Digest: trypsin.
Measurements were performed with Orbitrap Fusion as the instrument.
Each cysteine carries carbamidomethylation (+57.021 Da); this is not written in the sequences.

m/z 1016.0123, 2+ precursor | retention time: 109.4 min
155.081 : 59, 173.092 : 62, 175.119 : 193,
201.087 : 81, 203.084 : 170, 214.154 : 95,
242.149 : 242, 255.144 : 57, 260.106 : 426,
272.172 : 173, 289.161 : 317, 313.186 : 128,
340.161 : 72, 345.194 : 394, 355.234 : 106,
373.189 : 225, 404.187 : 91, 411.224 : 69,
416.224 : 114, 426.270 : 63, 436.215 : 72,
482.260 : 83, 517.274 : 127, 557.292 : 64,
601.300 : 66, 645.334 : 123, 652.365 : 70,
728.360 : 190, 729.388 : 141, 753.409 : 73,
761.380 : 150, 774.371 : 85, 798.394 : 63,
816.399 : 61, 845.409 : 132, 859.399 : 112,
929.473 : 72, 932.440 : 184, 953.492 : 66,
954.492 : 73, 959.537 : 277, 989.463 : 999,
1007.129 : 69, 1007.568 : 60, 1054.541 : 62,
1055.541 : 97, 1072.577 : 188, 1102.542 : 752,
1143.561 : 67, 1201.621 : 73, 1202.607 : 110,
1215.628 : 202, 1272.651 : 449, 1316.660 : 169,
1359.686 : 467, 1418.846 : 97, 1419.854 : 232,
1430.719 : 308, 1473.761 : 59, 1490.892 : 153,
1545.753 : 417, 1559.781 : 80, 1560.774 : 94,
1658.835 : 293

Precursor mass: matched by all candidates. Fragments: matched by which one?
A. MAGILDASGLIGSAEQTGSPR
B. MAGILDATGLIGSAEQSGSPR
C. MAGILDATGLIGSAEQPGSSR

(A)
In terms of matched b and y ions, the counts are 21 for A, 12 for B and 10 for C.

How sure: very strong
Matched peaks: {"y1": 175.119, "b2": 203.084, "internal-AGI": 242.149, "y2-NH3": 255.144, "b3": 260.106, "y2": 272.172, "a4": 345.194, "internal-AGIL": 355.234, "b4": 373.189, "y4": 416.224, "y5": 517.274, "b6": 601.300, "y6": 645.334, "y7": 774.371, "y8": 845.409, "b10": 929.473, "y9": 932.440, "y10": 989.463, "y11": 1102.542, "y12": 1215.628, "y13": 1272.651, "y14": 1359.686, "y15": 1430.719, "y16": 1545.753, "y17": 1658.835}
Probable co-eluting peptide: AEGYNVAATYAGNDEAATAFTAETGIATYK [z=3] - b2 201.087, y3 411.224, y4 482.260, y6 652.365, y7 753.409, y9 953.492, y10 1054.541